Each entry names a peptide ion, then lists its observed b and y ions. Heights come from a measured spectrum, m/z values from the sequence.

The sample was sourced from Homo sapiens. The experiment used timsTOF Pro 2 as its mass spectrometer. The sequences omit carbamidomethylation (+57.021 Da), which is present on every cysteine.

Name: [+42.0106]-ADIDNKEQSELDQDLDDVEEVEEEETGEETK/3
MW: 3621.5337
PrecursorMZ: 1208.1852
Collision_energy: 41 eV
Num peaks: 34
377.2031 52 y3
506.2457 23 y4
563.2672 40 y5
664.3148 49 y6
700.8124 48 b12^2
793.3574 19 y7
818.8572 31 y14^2
828.3734 41 b7
878.8972 67 b15^2
922.4000 38 y8
956.4319 26 b8
993.9242 36 b17^2
1043.4584 22 b18^2
1043.4640 46 b9
1047.9397 43 y18^2
1051.4426 44 y9
1107.9796 31 b19^2
1111.9690 22 y19^2
1169.4824 45 y20^2
1172.5010 31 b20^2
1172.5066 38 b10
1180.4852 30 y10
1222.0352 100 b21^2
1226.0245 34 y21^2
1279.5536 34 y11
1285.5907 22 b11
1286.5565 21 b22^2
1400.6176 33 b12
1408.5962 44 y12
1480.1204 67 b25^2
1528.6761 30 b13
1530.6442 13 b26^2
1537.6388 21 y13
1636.7072 24 y14

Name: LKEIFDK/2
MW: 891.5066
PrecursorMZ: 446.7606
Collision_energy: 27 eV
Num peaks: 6
262.1397 100 y2
371.2289 55 b3
522.2922 49 y4
651.3348 80 y5
746.4083 38 b6
779.4298 49 y6

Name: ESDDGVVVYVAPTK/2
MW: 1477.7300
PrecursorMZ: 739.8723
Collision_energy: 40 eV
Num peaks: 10
345.2133 66 y3
416.2504 86 y4
603.2256 50 b6
678.3821 100 y6
777.4505 50 y7
876.5189 72 y8
964.4258 92 b9
1032.6088 85 y10
1147.6357 47 y11
1262.6627 58 y12

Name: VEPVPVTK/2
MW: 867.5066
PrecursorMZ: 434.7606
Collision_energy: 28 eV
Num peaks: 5
248.1605 21 y2
444.2816 100 y4
543.3501 17 y5
640.4028 69 y6
769.4454 22 y7

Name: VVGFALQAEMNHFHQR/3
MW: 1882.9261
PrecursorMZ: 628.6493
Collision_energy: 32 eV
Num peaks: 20
199.1441 77 b2
256.1656 56 b3
440.2365 38 y3
485.2272 48 y7^2
549.7485 37 y8^2
585.2671 33 y9^2
587.3049 58 y4
649.2964 37 y10^2
705.8384 62 y11^2
724.3638 49 y5
741.3569 69 y12^2
791.3852 26 b14^2
814.8912 54 y13^2
838.4067 36 y6
843.4019 100 y14^2
892.9361 38 y15^2
969.4472 29 y7
1098.4897 26 y8
1169.5269 45 y9
1297.5854 71 y10

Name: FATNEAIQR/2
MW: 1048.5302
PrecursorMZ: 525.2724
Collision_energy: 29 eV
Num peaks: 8
303.1775 57 y2
416.2616 11 y3
487.2987 34 y4
616.3413 56 y5
634.2831 100 b6
730.3842 42 y6
831.4319 54 y7
902.4690 61 y8

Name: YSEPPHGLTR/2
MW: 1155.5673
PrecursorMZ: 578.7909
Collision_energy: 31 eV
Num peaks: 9
251.1026 100 b2
446.2722 86 y4
477.1980 82 b4
583.3311 64 y5
680.3839 26 y6
768.3311 39 b7
777.4366 49 y7
906.4792 58 y8
993.5112 41 y9